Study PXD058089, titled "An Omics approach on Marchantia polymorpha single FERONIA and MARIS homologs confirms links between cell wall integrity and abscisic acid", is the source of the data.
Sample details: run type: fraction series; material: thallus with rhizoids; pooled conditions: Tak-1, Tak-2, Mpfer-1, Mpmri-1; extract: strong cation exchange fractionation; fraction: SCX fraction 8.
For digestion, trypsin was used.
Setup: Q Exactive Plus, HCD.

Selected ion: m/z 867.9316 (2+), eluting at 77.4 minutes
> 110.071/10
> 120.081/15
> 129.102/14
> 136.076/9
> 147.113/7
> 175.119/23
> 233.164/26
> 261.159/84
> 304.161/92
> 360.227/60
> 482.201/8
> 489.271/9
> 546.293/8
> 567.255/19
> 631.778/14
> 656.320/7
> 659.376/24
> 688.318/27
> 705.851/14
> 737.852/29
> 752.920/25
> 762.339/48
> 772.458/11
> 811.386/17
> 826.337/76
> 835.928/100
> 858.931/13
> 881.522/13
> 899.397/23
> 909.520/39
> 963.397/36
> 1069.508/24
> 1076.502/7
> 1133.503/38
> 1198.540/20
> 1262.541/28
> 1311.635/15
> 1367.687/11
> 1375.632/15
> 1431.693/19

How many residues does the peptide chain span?
Number of residues: 14.

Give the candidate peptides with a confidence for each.
IFVIEGLHPM[Oxidation]YDER 0.99

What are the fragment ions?
110.071 is imm. H; 120.081 is imm. F; 136.076 is imm. Y; 175.119 is y1; 233.164 is a2; 261.159 is b2; 304.161 is y2; 360.227 is b3; 482.201 is y7++; 489.271 is internal-FVIE; 567.255 is y9++; 631.778 is y10++; 656.320 is y11-CH4SO++; 659.376 is b6; 688.318 is y11++; 705.851 is y12-CH4SO++; 737.852 is y12++; 762.339 is y6-CH4SO; 772.458 is b7; 811.386 is y13++; 826.337 is y6; 835.928 is p-CH4SO++; 881.522 is a8; 899.397 is y7-CH4SO; 909.520 is b8; 963.397 is y7; 1069.508 is y9-CH4SO; 1133.503 is y9; 1198.540 is y10-CH4SO; 1262.541 is y10; 1311.635 is y11-CH4SO; 1375.632 is y11; 1431.693 is b12

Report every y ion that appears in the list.
y1, y2, y6, y7, y9, y10, y11, y12 and y13.

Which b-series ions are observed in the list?
b2, b3, b6, b7, b8 and b12.